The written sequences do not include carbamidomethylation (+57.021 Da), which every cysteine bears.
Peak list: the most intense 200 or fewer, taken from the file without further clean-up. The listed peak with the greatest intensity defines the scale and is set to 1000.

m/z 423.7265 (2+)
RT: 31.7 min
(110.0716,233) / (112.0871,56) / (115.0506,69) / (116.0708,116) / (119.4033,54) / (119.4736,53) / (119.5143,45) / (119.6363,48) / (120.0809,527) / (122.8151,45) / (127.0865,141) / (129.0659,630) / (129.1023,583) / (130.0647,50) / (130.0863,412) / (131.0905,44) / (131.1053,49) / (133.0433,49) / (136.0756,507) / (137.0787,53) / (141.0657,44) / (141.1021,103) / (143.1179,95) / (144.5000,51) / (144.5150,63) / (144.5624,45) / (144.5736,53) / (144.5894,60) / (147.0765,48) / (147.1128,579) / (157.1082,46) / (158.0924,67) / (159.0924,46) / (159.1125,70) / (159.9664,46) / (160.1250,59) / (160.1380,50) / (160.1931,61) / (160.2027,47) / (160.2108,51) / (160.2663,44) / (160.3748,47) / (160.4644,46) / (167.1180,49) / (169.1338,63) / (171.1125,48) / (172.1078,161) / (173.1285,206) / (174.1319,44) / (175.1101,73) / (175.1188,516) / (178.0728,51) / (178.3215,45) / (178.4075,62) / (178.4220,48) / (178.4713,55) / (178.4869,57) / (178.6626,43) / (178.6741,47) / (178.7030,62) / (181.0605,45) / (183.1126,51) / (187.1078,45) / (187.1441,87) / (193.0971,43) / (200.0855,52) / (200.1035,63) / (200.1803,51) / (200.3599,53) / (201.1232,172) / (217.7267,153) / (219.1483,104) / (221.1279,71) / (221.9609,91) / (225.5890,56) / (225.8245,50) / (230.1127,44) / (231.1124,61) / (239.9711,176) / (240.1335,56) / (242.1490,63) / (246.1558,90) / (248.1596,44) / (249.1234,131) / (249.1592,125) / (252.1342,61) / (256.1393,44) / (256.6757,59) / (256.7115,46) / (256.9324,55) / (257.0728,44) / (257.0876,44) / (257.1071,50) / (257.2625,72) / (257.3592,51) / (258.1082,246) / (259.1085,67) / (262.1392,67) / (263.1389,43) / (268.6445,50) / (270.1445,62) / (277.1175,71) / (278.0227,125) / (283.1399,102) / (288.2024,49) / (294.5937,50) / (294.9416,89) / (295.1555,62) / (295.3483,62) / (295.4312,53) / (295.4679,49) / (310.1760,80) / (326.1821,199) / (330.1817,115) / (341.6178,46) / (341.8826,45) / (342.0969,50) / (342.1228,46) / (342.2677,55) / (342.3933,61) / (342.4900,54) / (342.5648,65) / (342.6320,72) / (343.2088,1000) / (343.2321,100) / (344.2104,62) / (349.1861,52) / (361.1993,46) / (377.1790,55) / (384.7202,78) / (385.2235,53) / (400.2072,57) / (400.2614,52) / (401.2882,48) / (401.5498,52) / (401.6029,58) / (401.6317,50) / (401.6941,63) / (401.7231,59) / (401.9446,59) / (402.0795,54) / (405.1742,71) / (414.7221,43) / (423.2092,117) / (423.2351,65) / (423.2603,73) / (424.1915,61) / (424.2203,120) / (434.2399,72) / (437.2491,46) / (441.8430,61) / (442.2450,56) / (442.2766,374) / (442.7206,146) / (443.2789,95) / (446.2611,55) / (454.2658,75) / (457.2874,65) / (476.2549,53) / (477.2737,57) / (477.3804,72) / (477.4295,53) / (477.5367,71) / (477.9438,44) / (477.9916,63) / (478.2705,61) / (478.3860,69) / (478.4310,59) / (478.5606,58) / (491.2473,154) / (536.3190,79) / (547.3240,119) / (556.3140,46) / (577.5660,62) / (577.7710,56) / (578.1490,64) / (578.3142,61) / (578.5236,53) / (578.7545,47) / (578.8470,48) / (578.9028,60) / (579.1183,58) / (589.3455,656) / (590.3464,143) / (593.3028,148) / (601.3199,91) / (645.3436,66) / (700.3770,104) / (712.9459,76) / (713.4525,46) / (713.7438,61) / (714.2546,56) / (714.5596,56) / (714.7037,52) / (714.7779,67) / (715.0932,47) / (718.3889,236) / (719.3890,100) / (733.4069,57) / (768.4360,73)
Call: GAEFVPAR
Probability: 0.99
Other possibilities: none
Modified residues: none; Elemental formula: C38H59N11O11; Bond coverage: 6 of 7; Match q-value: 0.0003; Protein: Arm repeat-containing protein (A0A0F7SG09); Taxon: Phaffia rhodozyma
Assignments: 112.0871 -> imm R-NH3, 120.0809 -> imm F, 129.0659 -> b_2, 157.1082 -> y_1-H2O, 158.0924 -> y_1-NH3, 175.1188 -> y_1, 230.1127 -> a_3, 246.1558 -> y_2, 258.1082 -> b_3, 259.1085 -> b_3 isotope, 326.1821 -> y_3-NH3, 343.2088 -> y_3, 344.2104 -> y_3 isotope, 377.1790 -> a_4, 405.1742 -> b_4, 414.7221 -> p-H2O^2, 442.2766 -> y_4, 443.2789 -> y_4 isotope, 589.3455 -> y_5, 590.3464 -> y_5 isotope, 700.3770 -> y_6-H2O, 718.3889 -> y_6, 719.3890 -> y_6 isotope

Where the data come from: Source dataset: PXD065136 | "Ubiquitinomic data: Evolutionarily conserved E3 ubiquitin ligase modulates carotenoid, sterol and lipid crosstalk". Sample species: Phaffia rhodozyma. The digesting enzyme was trypsin. The instrument in this experiment was Q Exactive HF-X; ions were fragmented by HCD.